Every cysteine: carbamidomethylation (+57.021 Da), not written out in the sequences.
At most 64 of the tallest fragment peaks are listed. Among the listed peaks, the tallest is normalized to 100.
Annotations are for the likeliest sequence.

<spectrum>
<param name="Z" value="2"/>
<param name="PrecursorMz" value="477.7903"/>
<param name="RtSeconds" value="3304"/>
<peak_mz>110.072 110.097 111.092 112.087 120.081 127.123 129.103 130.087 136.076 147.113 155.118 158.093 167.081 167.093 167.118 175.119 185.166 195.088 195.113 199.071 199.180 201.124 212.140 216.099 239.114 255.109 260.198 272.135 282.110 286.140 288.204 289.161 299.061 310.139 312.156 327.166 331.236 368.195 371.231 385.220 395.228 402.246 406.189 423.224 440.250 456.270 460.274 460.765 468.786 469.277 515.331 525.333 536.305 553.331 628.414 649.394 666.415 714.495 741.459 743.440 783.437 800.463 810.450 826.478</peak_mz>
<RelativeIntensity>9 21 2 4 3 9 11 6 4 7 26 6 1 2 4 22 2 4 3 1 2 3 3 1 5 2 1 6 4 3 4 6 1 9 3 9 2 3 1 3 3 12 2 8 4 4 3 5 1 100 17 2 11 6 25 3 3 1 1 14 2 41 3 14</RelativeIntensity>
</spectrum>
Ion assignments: 112.09 -> imm(R-NH3), 127.12 -> a1, 155.12 -> b1, 158.09 -> y1-NH3, 175.12 -> y1, 195.11 -> b2-NH3, 212.14 -> b2, 272.14 -> y2-NH3, 286.14 -> GDL internal, 289.16 -> y2, 310.14 -> b3-NH3, 327.17 -> b3, 385.22 -> y3-NH3, 402.25 -> y3, 423.22 -> b4-NH3, 440.25 -> b4, 468.79 -> p-H2O^2, 469.28 -> p-NH3^2, 515.33 -> y4, 536.31 -> b5-NH3, 553.33 -> b5, 628.41 -> y5, 649.39 -> b6-NH3, 666.42 -> b6, 743.44 -> y6, 783.44 -> y7-NH3, 800.46 -> y7
Best match: [+26.0157]-KGDLLLNR - very likely, 90%
Modified residues: an acetaldehyde adduct on the N-terminus | Calculated monoisotopic mass: 953.5658 Da | Precursor mass error: +0.2 ppm | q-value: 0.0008 | Protein's organism: Homo sapiens | Precursor neutral mass: 953.566 Da

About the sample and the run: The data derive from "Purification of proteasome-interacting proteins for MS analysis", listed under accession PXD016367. Source species: Homo sapiens. Recorded for this sample: strain: HCT116; material: cells; genotype: PSMD6-EGFP-3xFLAG knock-in (homozygous); treatment: formaldehyde cross-linking 0.2%; extract: anti-FLAG pull-down, FLAG peptide elution. Enzymatic digestion was performed using trypsin. Instrument and fragmentation method: Q Exactive, HCD.